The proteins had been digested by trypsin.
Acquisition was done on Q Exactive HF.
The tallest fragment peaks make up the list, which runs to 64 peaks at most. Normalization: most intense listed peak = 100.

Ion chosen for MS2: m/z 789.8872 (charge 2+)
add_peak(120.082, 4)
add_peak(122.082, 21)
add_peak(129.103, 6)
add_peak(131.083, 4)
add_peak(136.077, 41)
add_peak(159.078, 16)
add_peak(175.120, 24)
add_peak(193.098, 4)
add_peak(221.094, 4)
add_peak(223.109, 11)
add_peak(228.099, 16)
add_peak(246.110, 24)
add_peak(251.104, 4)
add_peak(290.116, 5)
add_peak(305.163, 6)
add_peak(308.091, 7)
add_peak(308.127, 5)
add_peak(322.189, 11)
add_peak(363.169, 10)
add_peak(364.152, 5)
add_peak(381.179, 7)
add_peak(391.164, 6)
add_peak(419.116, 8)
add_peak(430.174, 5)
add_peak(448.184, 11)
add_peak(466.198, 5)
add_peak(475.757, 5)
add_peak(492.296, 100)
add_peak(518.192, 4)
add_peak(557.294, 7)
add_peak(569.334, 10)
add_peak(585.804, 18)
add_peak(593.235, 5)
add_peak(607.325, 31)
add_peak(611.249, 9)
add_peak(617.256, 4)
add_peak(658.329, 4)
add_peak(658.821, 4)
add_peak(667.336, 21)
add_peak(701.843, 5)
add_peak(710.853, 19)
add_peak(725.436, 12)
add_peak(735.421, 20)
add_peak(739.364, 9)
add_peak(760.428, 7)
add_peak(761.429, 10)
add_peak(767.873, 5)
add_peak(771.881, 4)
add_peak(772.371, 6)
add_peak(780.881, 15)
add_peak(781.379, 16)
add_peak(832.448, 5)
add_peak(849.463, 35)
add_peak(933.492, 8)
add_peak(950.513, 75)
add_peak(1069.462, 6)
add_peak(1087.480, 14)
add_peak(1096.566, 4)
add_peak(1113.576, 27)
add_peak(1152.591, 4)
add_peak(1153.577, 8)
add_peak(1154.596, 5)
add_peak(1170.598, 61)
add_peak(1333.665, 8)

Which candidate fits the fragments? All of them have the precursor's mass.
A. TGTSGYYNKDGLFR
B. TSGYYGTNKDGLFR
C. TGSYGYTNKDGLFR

(C)
b and y ions matched: 10 for A, 15 for B and 20 for C.

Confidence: high, 99%
Fragment matches: y4 = 492.296; y8 = 950.513; y10 = 1170.598; imm. Y = 136.077; y7 = 849.463; y5 = 607.325; y9 = 1113.576; b3 = 246.110; y1 = 175.120; y11 2+ = 667.336; y6 = 735.421; y12 2+ = 710.853; y10 2+ = 585.804; b3-H2O = 228.099; precursor-NH3 2+ = 781.379; b2 = 159.078; precursor-H2O 2+ = 780.881; b10 = 1087.480; b5-H2O = 448.184; int. SY-CO = 223.109; y2 = 322.189; y13 2+ = 739.364; b6-H2O = 611.249; y8-NH3 = 933.492; y10-NH3 = 1153.577; y11 = 1333.665; y9 2+ = 557.294; b4-H2O = 391.164; b10-H2O = 1069.462; y2-NH3 = 305.163; y12-H2O 2+ = 701.843; int. GSY = 308.127; int. GSY-H2O = 290.116; b5 = 466.198; y8 2+ = 475.757; int. YG = 221.094; imm. F = 120.082; int. YG-CO = 193.098; int. SY = 251.104; y11-NH3 2+ = 658.821; a2 = 131.083; y11-H2O 2+ = 658.329; y10-H2O = 1152.591